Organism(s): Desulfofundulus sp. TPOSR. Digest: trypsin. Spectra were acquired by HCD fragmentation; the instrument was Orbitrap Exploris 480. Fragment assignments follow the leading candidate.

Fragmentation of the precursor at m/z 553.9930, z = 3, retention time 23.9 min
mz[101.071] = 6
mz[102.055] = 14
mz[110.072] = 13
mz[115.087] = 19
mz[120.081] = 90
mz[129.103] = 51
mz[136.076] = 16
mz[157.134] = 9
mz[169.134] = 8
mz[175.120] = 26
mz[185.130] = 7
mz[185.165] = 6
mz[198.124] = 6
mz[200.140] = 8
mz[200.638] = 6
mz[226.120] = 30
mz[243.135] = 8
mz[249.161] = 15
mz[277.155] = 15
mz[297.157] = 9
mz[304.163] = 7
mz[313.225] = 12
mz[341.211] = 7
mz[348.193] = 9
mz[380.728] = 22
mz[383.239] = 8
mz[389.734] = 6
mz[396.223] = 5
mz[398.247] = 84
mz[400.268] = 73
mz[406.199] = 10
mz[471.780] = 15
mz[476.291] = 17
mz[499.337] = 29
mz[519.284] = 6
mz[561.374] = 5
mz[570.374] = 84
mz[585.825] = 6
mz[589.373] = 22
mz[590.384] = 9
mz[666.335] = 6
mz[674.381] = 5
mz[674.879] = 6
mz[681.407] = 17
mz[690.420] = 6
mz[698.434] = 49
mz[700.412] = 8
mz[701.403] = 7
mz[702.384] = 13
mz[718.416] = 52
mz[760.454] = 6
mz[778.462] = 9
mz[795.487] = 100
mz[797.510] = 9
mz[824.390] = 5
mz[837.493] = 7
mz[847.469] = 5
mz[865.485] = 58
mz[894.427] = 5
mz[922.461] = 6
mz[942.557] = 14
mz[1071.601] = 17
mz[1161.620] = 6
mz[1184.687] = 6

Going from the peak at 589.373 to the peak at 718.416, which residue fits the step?
Gap of 129.043 observed, consistent with residue mass 129.043 for glutamate (E).

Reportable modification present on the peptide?
No, none.

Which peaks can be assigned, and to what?
101.071 imm(Q) | 102.055 imm(E) | 120.081 imm(F) | 136.076 imm(Y) | 157.134 int(AI-CO) | 175.120 y1 | 185.130 int(AI) | 198.124 int(PQ-CO) | 200.140 b2 | 200.638 y3++ | 226.120 int(PQ) | 243.135 int(IE) | 249.161 int(IY-CO) | 277.155 int(IY) | 297.157 int(PQA) | 313.225 b3 | 341.211 y6-NH3++ | 348.193 int(AIY) | 383.239 y3-NH3 | 389.734 y7-NH3++ | 396.223 int(PQAV) | 398.247 y7++ | 400.268 y3 | 406.199 int(YIE) | 471.780 y8++ | 476.291 b4 | 499.337 y4 | 519.284 int(IYIE) | 561.374 a5 | 570.374 y5 | 589.373 b5 | 674.381 y11++ | 674.879 y11++ 13C | 681.407 y6-NH3 | 690.420 a6 | 698.434 y6 | 700.412 b6-H2O | 718.416 b6 | 778.462 y7-NH3 | 795.487 y7 | 837.493 a7 | 847.469 b7-H2O | 865.485 b7 | 942.557 y8 | 1071.601 y9 | 1184.687 y10

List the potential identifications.
1) KAIYIEFPQAVPKR, 99%

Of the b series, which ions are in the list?
b2, b3, b4, b5, b6 and b7.

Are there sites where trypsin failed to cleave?
2 in total, after K1 and K13.

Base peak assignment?
m/z 795.487 is y7: the last 7 residues (PQAVPKR), charge 1+.

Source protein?
4Fe-4S dicluster domain-containing protein (GFC01_12465, A0A6N7ISM0, Desulfofundulus thermobenzoicus), residues 270 to 283; it is shared, with other genes numbering 2.